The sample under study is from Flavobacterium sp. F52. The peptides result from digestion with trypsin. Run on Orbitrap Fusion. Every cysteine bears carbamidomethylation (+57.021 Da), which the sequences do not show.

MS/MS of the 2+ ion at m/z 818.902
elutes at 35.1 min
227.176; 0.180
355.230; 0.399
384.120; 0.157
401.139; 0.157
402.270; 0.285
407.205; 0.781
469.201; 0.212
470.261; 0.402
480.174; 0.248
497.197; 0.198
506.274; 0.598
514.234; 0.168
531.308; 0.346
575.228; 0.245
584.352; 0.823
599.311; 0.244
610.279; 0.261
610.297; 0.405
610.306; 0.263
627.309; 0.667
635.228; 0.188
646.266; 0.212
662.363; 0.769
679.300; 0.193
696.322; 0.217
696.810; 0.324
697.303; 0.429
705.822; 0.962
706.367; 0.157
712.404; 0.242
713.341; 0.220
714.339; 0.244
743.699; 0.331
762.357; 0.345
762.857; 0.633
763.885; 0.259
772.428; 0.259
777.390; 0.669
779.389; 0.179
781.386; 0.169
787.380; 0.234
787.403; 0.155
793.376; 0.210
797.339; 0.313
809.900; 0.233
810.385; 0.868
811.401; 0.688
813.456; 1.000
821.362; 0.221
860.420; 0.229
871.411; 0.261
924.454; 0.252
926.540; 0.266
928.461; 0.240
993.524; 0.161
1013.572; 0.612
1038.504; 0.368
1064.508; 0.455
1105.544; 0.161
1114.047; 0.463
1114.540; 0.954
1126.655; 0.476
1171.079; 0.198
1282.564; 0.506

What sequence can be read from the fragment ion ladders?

With m/z 818.902 and charge 2+, the precursor has a neutral mass of 1635.789 Da.

From a start of water plus a proton (19.018), the y ions read from the C-terminal end:
y(n) 407.205: +388.187 = unidentified residues
y(n) 506.274: +99.069 = V
y(n) 662.363: +156.089 = a gap, perhaps R, or G + V
y(n) 777.390: +115.027 = D
y(n) 924.454: +147.064 = F
y(n) 1038.504: +114.050 = N
y(n) 1282.564: +244.060 = a gap, perhaps D + E
MH+ minus the last y ion: 354.23 = unidentified residues

Starting from a proton (1.007), the b series reads from the N-terminus:
b2 227.176: +226.169 = maybe L/I + L/I
b3 355.230: +128.054 = Q
b4 470.261: +115.031 = D
b5 599.311: +129.050 = E
b6 713.341: +114.030 = N
b7 860.420: +147.079 = F

These steps get as far as <226.169>QDENFD<156.089>V<388.187>, leaving the gaps open.

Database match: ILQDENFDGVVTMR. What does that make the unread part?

Gap 226.169 -> IL (226.168)
Gap 156.089 -> GV (156.090)
Gap 388.187 -> TMR (388.189)
Total: 1635.793 Da calculated, 1635.789 Da from the precursor.

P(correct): 99%
Peak labels: 407.21 (y3) | 506.27 (y4) | 662.36 (y6) | 777.39 (y7) | 924.45 (y8) | 1038.50 (y9) | 1282.56 (y11) | 705.82 (y12^2+) | 762.36 (y13^2+) | 227.18 (b2) | 355.23 (b3) | 470.26 (b4) | 599.31 (b5) | 713.34 (b6) | 860.42 (b7) | 696.81 (y12-H2O^2+) | 697.30 (y12-NH3^2+) | 696.32 (b6-NH3) | 809.90 (parent-H2O^2+) | 810.39 (parent-NH3^2+) | 762.86 (y13^2+ isotope)